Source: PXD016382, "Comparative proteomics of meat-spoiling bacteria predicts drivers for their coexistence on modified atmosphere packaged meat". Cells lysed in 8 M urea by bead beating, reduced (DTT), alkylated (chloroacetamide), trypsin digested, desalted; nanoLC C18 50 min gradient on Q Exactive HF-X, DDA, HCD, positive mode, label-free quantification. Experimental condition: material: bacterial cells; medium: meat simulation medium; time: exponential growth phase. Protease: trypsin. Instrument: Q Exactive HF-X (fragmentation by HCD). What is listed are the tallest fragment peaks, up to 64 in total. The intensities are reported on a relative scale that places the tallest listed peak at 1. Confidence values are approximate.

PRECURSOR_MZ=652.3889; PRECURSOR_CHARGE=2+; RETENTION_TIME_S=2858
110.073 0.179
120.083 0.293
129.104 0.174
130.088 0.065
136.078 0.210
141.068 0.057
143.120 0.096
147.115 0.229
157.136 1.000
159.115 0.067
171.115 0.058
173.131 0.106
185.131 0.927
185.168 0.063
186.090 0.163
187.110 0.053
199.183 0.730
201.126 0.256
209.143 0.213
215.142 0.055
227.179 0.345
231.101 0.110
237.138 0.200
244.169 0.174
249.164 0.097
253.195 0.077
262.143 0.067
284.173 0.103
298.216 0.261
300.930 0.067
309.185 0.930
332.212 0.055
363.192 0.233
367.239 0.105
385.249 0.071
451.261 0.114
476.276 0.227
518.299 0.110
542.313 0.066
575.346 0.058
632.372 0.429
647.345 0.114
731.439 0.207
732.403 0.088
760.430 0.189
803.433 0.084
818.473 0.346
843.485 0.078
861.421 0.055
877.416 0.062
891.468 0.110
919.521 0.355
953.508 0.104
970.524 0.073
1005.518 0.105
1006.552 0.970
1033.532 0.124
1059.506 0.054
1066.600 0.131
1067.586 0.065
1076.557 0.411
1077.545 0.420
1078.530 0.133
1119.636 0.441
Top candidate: AIISTSVGVITDK
Match confidence: secure
Alternative assignments: none in contention
Calculated monoisotopic mass: 1302.7395 Da; Intensity explained: 58%; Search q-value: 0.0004; Order not fixed by the main ion series: A1-I2
Marked peaks:
157.136 a2
1006.552 y10
185.131 b2
199.183 int(II-28)
1119.636 y11
632.372 y6
919.521 y9
818.473 y8
227.179 int(II)
298.216 b3
201.126 int(IS)
363.192 y3
147.115 y1
476.276 y4
731.439 y7
129.104 y1-18
451.261 y9-18^2+
173.131 int(IS-28)
367.239 b4-18
385.249 b4
159.115 int(SV-28)
262.143 y2
130.088 y1-17
575.346 y5
215.142 int(IT)
187.110 int(SV)